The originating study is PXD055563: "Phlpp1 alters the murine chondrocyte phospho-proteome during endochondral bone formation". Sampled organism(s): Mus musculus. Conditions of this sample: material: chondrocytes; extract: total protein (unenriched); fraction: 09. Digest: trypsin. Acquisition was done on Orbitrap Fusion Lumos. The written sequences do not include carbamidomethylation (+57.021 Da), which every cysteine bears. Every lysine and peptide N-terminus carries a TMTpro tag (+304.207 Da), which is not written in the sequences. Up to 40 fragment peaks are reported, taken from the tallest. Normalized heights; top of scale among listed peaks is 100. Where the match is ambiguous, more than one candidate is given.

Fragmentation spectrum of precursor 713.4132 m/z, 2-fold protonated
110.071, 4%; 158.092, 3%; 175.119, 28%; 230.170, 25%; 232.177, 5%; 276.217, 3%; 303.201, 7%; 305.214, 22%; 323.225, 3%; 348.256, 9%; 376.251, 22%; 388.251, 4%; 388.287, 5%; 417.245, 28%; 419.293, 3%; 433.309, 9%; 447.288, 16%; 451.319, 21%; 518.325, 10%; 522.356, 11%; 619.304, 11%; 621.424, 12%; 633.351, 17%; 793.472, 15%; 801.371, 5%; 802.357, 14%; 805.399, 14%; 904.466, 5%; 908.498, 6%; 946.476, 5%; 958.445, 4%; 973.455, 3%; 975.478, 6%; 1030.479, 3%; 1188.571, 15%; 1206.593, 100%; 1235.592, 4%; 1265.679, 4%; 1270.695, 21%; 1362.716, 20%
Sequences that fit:
* AAAN[Deamidated]GDVAK (prob. 99%)
PTMs: deamidation on N4 | Monoisotopic mass: 1424.8120 Da | Precursor mass error: -0.1 ppm | Intensity explained: 37% | Cleavages seen: 7 of 8 | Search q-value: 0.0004 | Protein: E3 ubiquitin-protein ligase MIB1 (Mib1, Q80SY4) | Position in protein: 438-446 | Order taken from the database: G5-D6
Fragment annotation: y1 (451.319) | y2 (522.356) | y3 (621.424) | y5 (793.472) | y6 (908.498) | b1 (376.251) | b2 (447.288) | b3 (518.325) | b4 (633.351) | b6 (805.399) | b7 (904.466) | y1-H2O (433.309) | a1 (348.256) | a2 (419.293) | intact tag (305.214)